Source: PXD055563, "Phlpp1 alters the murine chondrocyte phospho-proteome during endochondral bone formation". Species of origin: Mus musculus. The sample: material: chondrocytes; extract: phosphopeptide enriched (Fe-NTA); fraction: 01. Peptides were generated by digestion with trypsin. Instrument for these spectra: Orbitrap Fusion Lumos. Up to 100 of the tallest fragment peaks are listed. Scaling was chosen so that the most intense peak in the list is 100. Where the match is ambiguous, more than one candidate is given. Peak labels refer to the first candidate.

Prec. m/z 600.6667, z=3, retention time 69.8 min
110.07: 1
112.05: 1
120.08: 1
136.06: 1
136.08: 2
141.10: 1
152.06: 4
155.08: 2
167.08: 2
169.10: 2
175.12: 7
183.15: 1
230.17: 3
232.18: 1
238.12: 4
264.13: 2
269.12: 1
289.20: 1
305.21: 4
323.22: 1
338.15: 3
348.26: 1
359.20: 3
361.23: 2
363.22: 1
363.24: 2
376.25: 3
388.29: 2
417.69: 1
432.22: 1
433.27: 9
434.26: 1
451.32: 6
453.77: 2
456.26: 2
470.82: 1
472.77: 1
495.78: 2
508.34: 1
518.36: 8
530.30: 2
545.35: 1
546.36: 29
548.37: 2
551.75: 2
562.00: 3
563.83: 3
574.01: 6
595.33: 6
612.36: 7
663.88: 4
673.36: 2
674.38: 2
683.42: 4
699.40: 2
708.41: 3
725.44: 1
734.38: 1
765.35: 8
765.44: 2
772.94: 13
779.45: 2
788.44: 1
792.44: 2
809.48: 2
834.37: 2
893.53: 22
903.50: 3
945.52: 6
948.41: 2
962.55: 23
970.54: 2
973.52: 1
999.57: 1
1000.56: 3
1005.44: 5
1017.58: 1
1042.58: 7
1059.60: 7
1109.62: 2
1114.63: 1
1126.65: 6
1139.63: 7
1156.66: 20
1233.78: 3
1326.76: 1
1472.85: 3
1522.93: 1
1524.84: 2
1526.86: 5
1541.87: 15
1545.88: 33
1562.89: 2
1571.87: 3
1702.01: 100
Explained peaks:
175.12	y1+ +R
359.20	y3+ +PS
612.36	y5+ +PR
725.44	y6+ +L
363.22	y6++
893.53	y8+ +PA
376.25	b1+ +(+304.21)-A
433.27	b2+ +G
546.36	b3+ +L
595.33	y5-NH3+
708.41	y6-NH3+
779.45	y7-NH3+
962.55	y9-H3PO4+
1059.60	y10-H3PO4+
530.30	y10-H3PO4++
1156.66	y11-H3PO4+
1326.76	y13-H3PO4+
663.88	y13-H3PO4++
809.48	b6-H3PO4+
348.26	a1+
518.36	a3+
305.21	whole tag
Possible identities:
- (+304.21)-AGLPPS(+79.97)PALPRPSR	99%
Elemental formula: C71[13C]7H132N21[15N]2O23P | Calculated mass: 1798.9780 Da | Intensity explained: 34% | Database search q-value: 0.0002 | Taxon: Mus musculus | Observed mass: 1798.978 Da